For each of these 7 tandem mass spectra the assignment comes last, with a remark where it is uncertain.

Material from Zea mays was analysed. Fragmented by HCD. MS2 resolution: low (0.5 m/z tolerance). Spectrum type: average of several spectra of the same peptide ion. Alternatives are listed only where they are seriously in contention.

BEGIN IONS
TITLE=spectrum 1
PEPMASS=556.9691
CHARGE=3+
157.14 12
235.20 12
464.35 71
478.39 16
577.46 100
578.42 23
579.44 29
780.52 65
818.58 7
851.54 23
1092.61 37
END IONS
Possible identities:
- HGVAVIPGSASGGPGHIR (90%)
Molecular formula: C72H117N25O21
Annotation: y1-H2O at 157.14; b5 at 464.35; b6 at 577.46; b6 M+1 at 578.42; y5 at 579.44; y8 at 780.52; b9 at 818.58; y9 at 851.54; y12 at 1092.61

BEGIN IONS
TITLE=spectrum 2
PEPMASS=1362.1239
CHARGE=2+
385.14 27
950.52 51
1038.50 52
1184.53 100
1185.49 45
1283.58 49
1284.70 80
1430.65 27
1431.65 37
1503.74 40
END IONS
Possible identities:
- ITGDQAPGETWHM[Oxidation]VFSTEGEVPYR (60%)
- something unlisted (40%)
Annotation: y8 at 950.52; y10 at 1184.53; y10 M+1 at 1185.49; y11 at 1283.58; y12 at 1430.65

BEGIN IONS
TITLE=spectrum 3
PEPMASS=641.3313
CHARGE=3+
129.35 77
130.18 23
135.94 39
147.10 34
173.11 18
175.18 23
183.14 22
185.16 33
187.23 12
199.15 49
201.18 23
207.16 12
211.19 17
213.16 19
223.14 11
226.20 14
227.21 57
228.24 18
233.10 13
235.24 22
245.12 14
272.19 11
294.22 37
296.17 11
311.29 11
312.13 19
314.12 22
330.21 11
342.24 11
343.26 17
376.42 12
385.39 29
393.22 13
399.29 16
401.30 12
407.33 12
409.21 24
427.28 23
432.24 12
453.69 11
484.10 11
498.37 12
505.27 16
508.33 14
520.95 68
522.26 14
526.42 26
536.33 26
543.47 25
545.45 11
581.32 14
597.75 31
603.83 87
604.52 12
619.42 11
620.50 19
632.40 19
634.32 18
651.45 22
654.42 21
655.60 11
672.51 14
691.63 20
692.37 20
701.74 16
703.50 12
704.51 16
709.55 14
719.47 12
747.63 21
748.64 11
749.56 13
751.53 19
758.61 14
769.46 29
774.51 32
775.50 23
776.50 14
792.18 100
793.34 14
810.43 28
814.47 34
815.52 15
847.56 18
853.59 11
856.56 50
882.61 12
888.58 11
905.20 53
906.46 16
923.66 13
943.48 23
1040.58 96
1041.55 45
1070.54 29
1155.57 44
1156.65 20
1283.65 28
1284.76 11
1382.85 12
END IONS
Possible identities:
- IPESIVKDPEYDELFK (99%)
Molecular formula: C89H136N18O29
Annotation: immonium Y at 135.94; y1 at 147.10; a2 at 183.14; b2 at 211.19; y2 at 294.22; a4 at 399.29; y3 at 407.33; b4-H2O at 409.21; b4 at 427.28; y8 2+ at 520.95; y4 at 536.33; y15 3+ at 603.83; y5-NH3 at 634.32; y5 at 651.45; b13-H2O 2+ or b7-H2O at 749.56; b13 2+ at 758.61; y13 2+ at 792.18; y6 at 814.47; y6 M+1 at 815.52; y14 2+ at 856.56; b8 at 882.61; b15 2+ at 888.58; y15 2+ at 905.20; y7 at 943.48; y8 at 1040.58; y8 M+1 at 1041.55; y9 at 1155.57; y9 M+1 at 1156.65; y10 at 1283.65; y10 M+1 at 1284.76; y11 at 1382.85

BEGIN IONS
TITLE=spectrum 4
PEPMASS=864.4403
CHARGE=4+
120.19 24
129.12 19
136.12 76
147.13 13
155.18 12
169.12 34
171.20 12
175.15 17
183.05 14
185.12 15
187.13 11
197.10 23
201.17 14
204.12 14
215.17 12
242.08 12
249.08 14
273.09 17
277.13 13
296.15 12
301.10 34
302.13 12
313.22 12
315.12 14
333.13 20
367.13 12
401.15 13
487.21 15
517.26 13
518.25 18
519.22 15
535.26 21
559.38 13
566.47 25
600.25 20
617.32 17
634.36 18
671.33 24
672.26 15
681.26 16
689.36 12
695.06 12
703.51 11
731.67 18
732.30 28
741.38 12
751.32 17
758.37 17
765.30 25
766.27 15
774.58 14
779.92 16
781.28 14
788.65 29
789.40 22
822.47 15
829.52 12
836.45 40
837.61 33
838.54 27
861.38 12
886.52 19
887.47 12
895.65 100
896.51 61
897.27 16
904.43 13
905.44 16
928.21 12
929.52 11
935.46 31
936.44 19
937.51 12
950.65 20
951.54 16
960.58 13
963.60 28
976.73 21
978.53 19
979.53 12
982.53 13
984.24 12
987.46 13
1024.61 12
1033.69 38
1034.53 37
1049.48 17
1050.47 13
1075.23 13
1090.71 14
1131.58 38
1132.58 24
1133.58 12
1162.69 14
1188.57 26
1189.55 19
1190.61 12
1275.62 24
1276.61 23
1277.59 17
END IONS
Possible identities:
- HYADLASKPFFQ[Deamidated]GLVDYIISGPVVAMVW[Oxidation]EGK (75%)
- HYADLASKPFFQ[Deamidated]GLVDYIISGPVVAM[Oxidation]VWEGK (20%)
From protein: Nucleoside diphosphate kinase 1 (ndpk1, B4FK49)
Annotation, assuming the first: immonium F at 120.19; y1-H2O at 129.12; immonium Y at 136.12; y1 at 147.13; y2 at 204.12; a2 at 273.09; b2 at 301.10; y3-H2O at 315.12; y3 at 333.13; b4 at 487.21; y4-H2O at 517.26; y4-NH3 or y9 2+ at 518.25; y4 at 535.26; b5 at 600.25; y5-NH3 at 617.32; y5 at 634.36; b6 at 671.33; b13 2+ at 732.30; b7 at 758.37; y6 at 765.30; y6 M+1 at 766.27; y7 at 836.45; b8 at 886.52; b8 M+1 at 887.47; b16 2+ at 895.65; y8 at 935.46; y8 M+1 at 936.44; b18 2+ at 1033.69; y9 at 1034.53; b19 2+ at 1090.71; y10 at 1131.58; y10 M+1 at 1132.58; b21 2+ at 1162.69; y11 at 1188.57; y11 M+1 at 1189.55; y12 at 1275.62; y12 M+1 at 1276.61

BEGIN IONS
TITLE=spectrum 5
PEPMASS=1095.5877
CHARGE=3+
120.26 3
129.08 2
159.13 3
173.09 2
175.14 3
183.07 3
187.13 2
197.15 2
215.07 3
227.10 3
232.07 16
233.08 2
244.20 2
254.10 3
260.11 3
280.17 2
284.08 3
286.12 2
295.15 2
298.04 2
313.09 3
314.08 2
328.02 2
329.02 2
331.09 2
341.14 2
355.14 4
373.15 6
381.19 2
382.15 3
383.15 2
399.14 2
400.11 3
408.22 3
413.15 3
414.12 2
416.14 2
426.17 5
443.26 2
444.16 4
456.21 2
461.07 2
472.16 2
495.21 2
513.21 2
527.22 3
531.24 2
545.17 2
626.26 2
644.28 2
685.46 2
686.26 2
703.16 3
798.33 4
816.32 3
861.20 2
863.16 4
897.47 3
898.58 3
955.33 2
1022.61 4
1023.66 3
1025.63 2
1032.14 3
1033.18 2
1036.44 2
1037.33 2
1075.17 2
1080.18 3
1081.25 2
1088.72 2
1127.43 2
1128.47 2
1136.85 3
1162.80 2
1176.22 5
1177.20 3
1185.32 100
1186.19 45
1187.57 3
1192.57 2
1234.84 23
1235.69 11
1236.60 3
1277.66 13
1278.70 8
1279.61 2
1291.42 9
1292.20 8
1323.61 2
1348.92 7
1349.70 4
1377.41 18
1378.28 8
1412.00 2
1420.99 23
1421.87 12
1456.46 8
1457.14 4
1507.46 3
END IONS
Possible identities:
- GTITASGDLVPLSYIAGLITGRPNAQ[Deamidated]AVTVDGR (50%)
- GTITASGDLVPLSYIAGLITGRPN[Deamidated]AQAVTVDGR (45%)
From protein: Phenylalanine/tyrosine ammonia-lyase (PAL1, Q8VXG7)
Annotation, assuming the first: b2 at 159.13; y1 at 175.14; y2 at 232.07; b3-H2O at 254.10; b4-H2O at 355.14; b4 at 373.15; b5-H2O at 426.17; b5 at 444.16; b6-H2O at 513.21; b8 at 703.16; b9-H2O at 798.33; b9 at 816.32; b10-H2O at 897.47; y24 2+ at 1234.84; y25 2+ at 1291.42; y27 2+ at 1377.41; y30 2+ at 1507.46

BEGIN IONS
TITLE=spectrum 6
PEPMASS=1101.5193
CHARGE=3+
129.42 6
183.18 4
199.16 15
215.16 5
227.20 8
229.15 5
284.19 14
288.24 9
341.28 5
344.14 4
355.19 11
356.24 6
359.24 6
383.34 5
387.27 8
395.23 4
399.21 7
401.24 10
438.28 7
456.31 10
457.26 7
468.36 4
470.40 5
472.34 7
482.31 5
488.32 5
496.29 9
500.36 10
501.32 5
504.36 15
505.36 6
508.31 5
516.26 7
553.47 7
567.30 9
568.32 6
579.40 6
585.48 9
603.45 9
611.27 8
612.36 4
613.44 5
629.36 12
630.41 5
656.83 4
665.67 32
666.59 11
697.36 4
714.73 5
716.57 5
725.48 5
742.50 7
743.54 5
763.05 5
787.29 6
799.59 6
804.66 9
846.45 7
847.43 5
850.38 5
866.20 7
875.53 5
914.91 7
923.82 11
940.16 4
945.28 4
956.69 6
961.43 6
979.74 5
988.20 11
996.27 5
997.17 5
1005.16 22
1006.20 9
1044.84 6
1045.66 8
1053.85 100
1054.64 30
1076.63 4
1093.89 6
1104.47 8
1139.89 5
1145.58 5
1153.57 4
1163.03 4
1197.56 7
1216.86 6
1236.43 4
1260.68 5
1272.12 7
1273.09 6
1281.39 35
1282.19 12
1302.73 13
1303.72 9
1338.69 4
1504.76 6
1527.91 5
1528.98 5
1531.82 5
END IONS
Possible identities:
- ILGDDVEPADATPPPSEAPKPEDDQDVKDEL (99%)
Molecular formula: C141H220N34O57
Annotation: a2 at 199.16; b2 at 227.20; b3 at 284.19; b4 at 399.21; b5-H2O at 496.29; y4 at 504.36; y4 M+1 at 505.36; y5-H2O or a6 at 585.48; y5 at 603.45; b6 at 613.44; b7 at 742.50; y7 at 846.45; y17 2+ at 956.69; y8 at 961.43; y18 2+ at 1005.16; y19 2+ at 1053.85; y9 at 1076.63; y20 2+ at 1104.47; b12 at 1197.56; y24 2+ at 1281.39; y11 at 1302.73; y11 M+1 at 1303.72; y13 at 1527.91; y13 M+1 at 1528.98

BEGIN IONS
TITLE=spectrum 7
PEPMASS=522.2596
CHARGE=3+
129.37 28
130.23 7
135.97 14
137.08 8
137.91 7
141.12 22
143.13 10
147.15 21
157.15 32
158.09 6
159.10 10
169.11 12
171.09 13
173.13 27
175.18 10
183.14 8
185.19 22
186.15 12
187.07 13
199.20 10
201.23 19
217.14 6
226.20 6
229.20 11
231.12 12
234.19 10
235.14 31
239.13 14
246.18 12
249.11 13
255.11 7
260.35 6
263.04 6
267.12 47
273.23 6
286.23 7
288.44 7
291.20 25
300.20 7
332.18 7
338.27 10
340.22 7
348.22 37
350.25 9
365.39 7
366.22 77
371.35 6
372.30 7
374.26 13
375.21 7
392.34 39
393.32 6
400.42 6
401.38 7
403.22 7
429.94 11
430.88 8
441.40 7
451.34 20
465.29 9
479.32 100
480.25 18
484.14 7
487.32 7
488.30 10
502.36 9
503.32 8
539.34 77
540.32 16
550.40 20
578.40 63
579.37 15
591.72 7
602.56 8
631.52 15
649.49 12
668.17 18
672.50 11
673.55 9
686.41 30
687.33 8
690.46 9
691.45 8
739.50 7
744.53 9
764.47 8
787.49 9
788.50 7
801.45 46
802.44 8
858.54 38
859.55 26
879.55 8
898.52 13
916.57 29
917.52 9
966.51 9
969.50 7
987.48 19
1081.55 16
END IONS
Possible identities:
- HEVIVADN[Deamidated]FFTGSK (99%)
Molecular formula: C71H105N17O23
Annotation: y1 at 147.15; y2-NH3 at 217.14; y2 at 234.19; a2 at 239.13; b2-H2O at 249.11; b2 at 267.12; y3-H2O at 273.23; y3 at 291.20; a3 at 338.27; b3-H2O at 348.22; b3 at 366.22; y4 at 392.34; y4 M+1 at 393.32; y7 2+ at 401.38; a4 at 451.34; b4 at 479.32; b4 M+1 at 480.25; y5 at 539.34; y5 M+1 at 540.32; a5 at 550.40; b5 at 578.40; b5 M+1 at 579.37; b6 at 649.49; y6 at 686.41; y6 M+1 at 687.33; b7 at 764.47; y7 at 801.45; y7 M+1 at 802.44; b8 at 879.55; y8 at 916.57; y8 M+1 at 917.52; y9-H2O at 969.50; y9 at 987.48